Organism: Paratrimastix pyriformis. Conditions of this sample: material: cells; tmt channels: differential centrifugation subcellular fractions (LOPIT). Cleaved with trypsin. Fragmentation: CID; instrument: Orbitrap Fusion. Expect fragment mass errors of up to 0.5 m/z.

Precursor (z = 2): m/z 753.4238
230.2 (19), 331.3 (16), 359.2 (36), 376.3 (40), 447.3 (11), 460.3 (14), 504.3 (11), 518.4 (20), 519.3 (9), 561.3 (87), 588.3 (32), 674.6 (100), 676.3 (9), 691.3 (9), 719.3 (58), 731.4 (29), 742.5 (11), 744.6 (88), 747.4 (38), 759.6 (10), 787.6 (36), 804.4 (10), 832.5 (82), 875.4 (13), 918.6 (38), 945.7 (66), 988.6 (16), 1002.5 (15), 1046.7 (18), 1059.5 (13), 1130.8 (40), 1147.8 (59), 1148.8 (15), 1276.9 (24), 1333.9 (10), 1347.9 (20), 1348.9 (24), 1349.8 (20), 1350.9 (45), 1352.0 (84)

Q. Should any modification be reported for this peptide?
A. Yes. The peptide carries the following: a TMT 6/10/11-plex tag on the N-terminus, carbamidomethylation on C2 and a TMT 6/10/11-plex tag on K9.

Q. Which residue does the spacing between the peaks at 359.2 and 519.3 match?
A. The gap equals 160.1 and corresponds to cysteine (C) with carbamidomethylation, which has a residue mass of 160.0.

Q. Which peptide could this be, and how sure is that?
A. (+229.16)-EC(+57.02)IDQLAAK(+229.16) (prob. 0.99)

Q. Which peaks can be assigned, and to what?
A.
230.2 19 n/a
331.3 16 a1
359.2 36 b1
376.3 40 y1
447.3 11 y2
460.3 14 n/a
504.3 11 n/a
518.4 20 y3
519.3 9 b2
561.3 87 n/a
588.3 32 n/a
674.6 100 n/a
676.3 9 n/a
691.3 9 n/a
719.3 58 n/a
731.4 29 n/a
742.5 11 y5-NH3
744.6 88 p-H2O^2+
747.4 38 b4
759.6 10 y5
787.6 36 n/a
804.4 10 n/a
832.5 82 n/a
875.4 13 b5
918.6 38 n/a
945.7 66 n/a
988.6 16 b6
1002.5 15 n/a
1046.7 18 n/a
1059.5 13 b7
1130.8 40 n/a
1147.8 59 y8
1148.8 15 y8 isotope
1276.9 24 n/a
1333.9 10 n/a
1347.9 20 n/a
1348.9 24 n/a
1349.8 20 n/a
1350.9 45 n/a
1352.0 84 n/a

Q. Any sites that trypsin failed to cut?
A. No.

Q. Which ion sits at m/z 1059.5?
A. Peak at m/z 1059.5, assigned b7: the first 7 residues (ECIDQLA), charge 1+.

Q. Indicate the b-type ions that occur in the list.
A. b1, b2, b4, b5, b6 and b7.

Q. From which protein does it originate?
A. adenine phosphoribosyltransferase (PAPYR_262, A0ABQ8V1S0), residues 39 to 47.